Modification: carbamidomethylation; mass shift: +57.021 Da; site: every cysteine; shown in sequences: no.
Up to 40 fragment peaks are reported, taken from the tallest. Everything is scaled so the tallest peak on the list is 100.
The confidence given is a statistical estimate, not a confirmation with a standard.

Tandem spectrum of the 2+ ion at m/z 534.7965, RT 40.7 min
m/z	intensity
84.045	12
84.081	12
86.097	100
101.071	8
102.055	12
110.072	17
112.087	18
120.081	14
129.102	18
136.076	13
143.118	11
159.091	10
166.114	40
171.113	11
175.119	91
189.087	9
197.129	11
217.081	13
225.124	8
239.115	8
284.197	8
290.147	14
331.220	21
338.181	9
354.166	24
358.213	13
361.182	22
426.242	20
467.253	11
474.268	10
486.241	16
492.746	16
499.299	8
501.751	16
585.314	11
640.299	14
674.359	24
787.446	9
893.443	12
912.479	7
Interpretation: [Gln->pyro-Glu]-QLELVGDRR
Chance of being right: 0.99
PTMs: cyclisation to pyroglutamate on the N-terminus; Elemental formula: C45H77N15O15; Calculated monoisotopic mass: 1067.5724 Da; Precursor mass error: +5.7 ppm; Explained intensity: 49%; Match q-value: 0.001
Matched peaks:
84.045	a1
86.097	imm L/I
101.071	imm Q
102.055	imm E
112.087	imm R-NH3
175.119	y1
197.129	a2
225.124	b2
331.220	y2
354.166	b3
358.213	y6^2
467.253	b4
486.241	y4-NH3
585.314	y5-NH3

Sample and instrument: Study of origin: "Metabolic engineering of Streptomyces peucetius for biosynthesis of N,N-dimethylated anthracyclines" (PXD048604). Source organism: Streptomyces peucetius subsp. caesius. Enzyme used for proteolysis: trypsin. Acquired on Q Exactive HF with HCD.